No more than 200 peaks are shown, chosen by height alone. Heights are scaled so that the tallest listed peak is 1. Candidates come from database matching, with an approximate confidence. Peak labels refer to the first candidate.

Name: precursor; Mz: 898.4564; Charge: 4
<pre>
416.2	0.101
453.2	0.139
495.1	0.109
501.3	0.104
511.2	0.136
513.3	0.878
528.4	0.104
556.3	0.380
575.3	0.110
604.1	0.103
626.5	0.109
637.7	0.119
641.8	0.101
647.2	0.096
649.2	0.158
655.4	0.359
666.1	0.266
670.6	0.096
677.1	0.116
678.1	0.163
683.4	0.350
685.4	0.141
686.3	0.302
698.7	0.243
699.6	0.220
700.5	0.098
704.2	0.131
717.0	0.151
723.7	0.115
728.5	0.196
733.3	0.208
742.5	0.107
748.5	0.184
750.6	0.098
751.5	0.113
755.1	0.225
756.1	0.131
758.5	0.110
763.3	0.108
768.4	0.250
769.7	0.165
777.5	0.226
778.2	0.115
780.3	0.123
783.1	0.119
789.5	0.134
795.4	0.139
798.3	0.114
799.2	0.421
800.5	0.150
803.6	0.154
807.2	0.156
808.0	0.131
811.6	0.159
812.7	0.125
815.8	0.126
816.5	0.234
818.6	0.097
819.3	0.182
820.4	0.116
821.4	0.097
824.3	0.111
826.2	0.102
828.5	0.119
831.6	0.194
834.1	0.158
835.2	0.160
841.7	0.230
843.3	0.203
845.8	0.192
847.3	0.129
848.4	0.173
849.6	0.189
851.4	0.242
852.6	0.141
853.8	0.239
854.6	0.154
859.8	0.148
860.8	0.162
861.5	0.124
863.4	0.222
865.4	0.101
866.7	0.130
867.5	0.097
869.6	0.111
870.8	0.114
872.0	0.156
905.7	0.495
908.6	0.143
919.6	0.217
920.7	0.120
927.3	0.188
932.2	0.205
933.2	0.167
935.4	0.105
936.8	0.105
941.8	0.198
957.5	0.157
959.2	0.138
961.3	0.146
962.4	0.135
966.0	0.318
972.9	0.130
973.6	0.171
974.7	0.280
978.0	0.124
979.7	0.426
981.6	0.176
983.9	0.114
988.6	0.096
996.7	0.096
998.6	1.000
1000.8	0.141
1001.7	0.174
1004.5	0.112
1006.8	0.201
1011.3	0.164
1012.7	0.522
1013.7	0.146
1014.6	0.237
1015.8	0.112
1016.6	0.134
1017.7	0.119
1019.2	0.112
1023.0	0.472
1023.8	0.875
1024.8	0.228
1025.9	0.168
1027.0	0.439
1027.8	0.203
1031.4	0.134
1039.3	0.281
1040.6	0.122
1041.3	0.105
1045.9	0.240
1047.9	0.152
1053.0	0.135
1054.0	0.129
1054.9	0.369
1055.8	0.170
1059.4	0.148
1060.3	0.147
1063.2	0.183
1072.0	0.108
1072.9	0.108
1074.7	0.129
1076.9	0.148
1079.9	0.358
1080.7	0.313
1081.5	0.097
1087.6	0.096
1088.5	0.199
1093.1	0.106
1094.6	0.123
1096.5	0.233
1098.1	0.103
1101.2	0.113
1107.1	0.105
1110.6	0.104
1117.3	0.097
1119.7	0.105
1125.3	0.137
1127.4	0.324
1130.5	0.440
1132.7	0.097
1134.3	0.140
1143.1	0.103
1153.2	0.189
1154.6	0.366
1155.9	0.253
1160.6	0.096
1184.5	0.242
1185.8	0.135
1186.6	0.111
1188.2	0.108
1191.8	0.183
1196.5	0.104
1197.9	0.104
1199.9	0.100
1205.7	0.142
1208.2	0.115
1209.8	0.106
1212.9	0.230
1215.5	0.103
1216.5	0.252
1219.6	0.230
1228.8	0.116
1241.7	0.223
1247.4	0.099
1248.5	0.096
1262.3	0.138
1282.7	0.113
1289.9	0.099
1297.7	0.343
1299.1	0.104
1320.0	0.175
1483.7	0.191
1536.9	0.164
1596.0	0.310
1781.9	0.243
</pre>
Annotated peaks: 513.3 -> y5, 683.4 -> y7, 1154.6 -> y12, 1282.7 -> y13, 905.7 -> y18++, 998.6 -> y19++, 1054.9 -> y20++, 979.7 -> y27+++, 1012.7 -> y28+++, 556.3 -> b6, 655.4 -> b7, 768.4 -> b8, 1596.0 -> b15, 1781.9 -> b16, 1041.3 -> b19++, 751.5 -> b8-NH3, 1094.6 -> b11-H2O
Peptide: [Formyl]-TAGAQVVLTDQELQLWPSDLDKPSASEGLPPGSR, 35% / anything else, 65%
Observed mass: 3589.796 Da

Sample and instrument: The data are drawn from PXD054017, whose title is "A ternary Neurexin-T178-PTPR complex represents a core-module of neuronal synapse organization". Species listed for the study: Mus musculus and Rattus norvegicus. Recorded for this sample: material: brain membrane fraction; treatment: affinity purification with anti-NRX1-3; method: Orbitrap Elite, CID top10. The proteins were cleaved with trypsin. Fragmentation | CID. Fragment masses are of low resolution, good to about 0.5 m/z.